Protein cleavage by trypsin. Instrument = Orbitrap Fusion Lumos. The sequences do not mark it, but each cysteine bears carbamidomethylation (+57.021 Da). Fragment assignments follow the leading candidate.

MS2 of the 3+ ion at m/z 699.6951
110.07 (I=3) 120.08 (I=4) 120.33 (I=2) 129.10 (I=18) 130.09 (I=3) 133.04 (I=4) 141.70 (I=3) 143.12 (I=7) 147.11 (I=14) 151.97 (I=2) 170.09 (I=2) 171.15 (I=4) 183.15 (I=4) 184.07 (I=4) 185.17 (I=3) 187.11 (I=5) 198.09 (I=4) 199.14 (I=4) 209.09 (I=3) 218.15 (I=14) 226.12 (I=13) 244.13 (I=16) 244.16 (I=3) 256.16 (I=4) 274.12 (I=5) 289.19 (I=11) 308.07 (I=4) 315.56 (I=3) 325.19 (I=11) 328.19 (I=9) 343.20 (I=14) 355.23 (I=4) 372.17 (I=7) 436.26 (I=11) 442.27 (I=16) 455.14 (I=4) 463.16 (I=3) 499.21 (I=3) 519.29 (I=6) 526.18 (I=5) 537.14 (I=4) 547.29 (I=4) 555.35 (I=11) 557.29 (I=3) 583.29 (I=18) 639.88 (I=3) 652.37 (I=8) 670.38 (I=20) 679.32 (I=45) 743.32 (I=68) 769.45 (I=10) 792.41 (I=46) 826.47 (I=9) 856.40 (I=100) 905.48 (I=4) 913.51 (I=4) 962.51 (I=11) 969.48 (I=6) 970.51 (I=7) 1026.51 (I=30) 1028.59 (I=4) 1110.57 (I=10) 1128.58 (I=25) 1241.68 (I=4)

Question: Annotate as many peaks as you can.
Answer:
y1: 147.11
y2: 218.15
y3: 289.19
y4: 436.26
y5: 583.29
y6: 743.32
y6²⁺: 372.17
y7: 856.40
y8: 969.48
y9: 1026.51
b2: 244.13
b3: 343.20
b4: 442.27
b5: 555.35
b6: 670.38
b7: 769.45
b8: 826.47
b9: 913.51
b10: 970.51
b12: 1128.58
b13: 1241.68
y1-H2O: 129.10
y1-NH3: 130.09
y5-CH4SO: 519.29
y6-CH4SO: 679.32
y7-CH4SO: 792.41
y9-CH4SO: 962.51
b2-H2O: 226.12
b3-H2O: 325.19
b6-H2O: 652.37
b12-H2O: 1110.57
int(VV-CO): 171.15
int(VV): 199.14
int(LC): 274.12
int(CM(+15.99)): 308.07
int(VLD): 328.19
int(CM(+15.99)F): 455.14
int(CM(+15.99)FA): 526.18
immonium F: 120.08
immonium C(cam): 133.04

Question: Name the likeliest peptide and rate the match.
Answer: {"DKVVLDVGSGTGILCM(+15.99)FAAK": "confident"}

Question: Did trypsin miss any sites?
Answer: After K2; 1 in total.

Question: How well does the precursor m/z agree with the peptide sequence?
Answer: The m/z should be 699.6955 in theory, so the error is -0.5 ppm.